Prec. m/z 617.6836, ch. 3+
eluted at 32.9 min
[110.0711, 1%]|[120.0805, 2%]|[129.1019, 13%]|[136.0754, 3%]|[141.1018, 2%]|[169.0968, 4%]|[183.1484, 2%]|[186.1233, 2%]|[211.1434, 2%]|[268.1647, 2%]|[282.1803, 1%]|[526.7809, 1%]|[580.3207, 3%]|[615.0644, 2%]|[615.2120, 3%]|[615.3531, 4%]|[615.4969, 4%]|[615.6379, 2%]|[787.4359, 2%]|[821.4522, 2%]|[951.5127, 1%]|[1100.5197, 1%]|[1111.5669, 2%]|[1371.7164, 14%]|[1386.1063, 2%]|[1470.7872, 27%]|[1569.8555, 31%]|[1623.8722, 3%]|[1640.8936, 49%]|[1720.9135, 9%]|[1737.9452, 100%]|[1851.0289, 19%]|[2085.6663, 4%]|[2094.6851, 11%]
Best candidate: IPAVVYRHQSNGAVIAR
Confidence: probable, 90%
Precursor error: +0.8 ppm; Bond coverage: 7 of 16; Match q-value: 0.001; Protein match: phosphatidylinositol-3,5-bisphosphate 3-phosphatase (MTMR3, A0A3Q1MNY6); Order not shown by the fragments: Y6-R7, H8-Q9, S10-R17
Interpreted peaks:
  787.4359 y8
  526.7809 y10 2+ +HQ
  1371.7164 y12 +YR
  1470.7872 y13 +V
  1569.8555 y14 +V
  1640.8936 y15 +A
  1737.9452 y16 +P
  211.1434 b2 +IP
  282.1803 b3 +A
  1623.8722 y15-NH3
  1720.9135 y16-NH3
  183.1484 a2
  1851.0289 prec
  141.1018 internal-PA-CO
  169.0968 internal-PA
  268.1647 internal-PAV
  110.0711 Imm-H
  136.0754 Imm-Y

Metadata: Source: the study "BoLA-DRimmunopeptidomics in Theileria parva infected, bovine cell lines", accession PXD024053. The sample was prepared from Bos taurus. Proteolytic digestion was not part of the sample preparation.